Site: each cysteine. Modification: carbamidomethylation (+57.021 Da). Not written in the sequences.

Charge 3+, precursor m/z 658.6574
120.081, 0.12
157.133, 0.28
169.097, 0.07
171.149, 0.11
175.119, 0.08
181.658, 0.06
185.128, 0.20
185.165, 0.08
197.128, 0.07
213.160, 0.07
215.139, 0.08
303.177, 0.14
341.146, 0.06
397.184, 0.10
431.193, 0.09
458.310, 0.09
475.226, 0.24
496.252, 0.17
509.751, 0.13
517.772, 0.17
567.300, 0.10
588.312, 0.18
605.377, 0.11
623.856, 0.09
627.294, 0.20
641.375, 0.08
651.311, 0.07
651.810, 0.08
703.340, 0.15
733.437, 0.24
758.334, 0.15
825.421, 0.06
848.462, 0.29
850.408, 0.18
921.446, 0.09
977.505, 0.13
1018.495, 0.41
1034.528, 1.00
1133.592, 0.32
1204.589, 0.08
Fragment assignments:
imm(F)	120.08
a2+	171.15
y1+	175.12
y3+	303.18
internal-PGGGQ	397.18
internal-PAFD	431.19
y5+	475.23
internal-PGGGQV	496.25
y10++	509.75
y6+	588.31
y7+	703.34
b9+	825.42
y8+	850.41
y9+	921.45
y10+	1018.50
Top hit: VVPGGGQVMMPAFDIGDAGR
Match confidence: fairly high, 90%
Formula: C85H136N24O26S2
Precursor mass error: +0.2 ppm
Intensity explained: 35%
Protein: Putative glyoxylase CFP32 (cfp32, P9WIR3)
Residues: 93-112
Protein's organism: Mycobacterium tuberculosis
Observed mass: 1972.950 Da
Residues the ladder does not order: V1-M9, G16-D17, A18-G19
Probable co-eluting peptide: ALVGEDGAFGLLR, 2+, precursor 659.36. Ions: b2+ 185.13, y4+ 458.31, y5+ 605.38, y7+ 733.44, y8+ 848.46, y9+ 977.51, y10+ 1034.53, y11+ 1133.59

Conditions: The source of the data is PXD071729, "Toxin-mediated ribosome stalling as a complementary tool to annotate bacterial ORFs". Species: Mycobacterium tuberculosis H37Rv. The proteins had been digested by trypsin. The mass spectrometer used for acquisition was Orbitrap Eclipse.